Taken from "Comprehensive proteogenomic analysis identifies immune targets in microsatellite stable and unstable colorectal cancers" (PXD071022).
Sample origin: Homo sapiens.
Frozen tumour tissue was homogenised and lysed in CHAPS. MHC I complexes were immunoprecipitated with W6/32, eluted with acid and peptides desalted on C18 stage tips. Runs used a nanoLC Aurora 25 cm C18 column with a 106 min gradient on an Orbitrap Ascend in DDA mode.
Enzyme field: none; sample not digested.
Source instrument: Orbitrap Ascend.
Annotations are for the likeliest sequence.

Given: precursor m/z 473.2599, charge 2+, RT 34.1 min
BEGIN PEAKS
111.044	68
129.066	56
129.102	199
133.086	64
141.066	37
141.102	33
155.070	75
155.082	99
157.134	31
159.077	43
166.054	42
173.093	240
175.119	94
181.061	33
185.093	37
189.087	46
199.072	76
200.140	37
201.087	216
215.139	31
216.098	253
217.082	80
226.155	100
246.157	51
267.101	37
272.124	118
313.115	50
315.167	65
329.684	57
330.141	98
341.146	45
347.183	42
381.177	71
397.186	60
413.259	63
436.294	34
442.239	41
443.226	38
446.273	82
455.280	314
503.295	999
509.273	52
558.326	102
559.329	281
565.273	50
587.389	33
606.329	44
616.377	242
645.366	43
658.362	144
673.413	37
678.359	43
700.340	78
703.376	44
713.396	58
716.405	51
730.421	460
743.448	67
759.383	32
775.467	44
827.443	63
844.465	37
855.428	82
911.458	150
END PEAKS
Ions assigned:
175.119 → y1 +R
246.157 → y2 +A
446.273 → y4 +SI
503.295 → y5 +G
616.377 → y6 +I
730.421 → y7 +N
844.465 → y8 +N
216.098 → b2 +TN
330.141 → b3 +N
443.226 → b4 +I
713.396 → y7-NH3
827.443 → y8-NH3
199.072 → b2-NH3
313.115 → b3-NH3
Leading candidate: TNNIGSIAR - 0.99
Modifications: none
Formula: C38H68N14O14
Calculated monoisotopic mass: 944.5039 Da
Precursor mass error: +1.4 ppm
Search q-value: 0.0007
Residues whose order the peaks leave open: S6-I7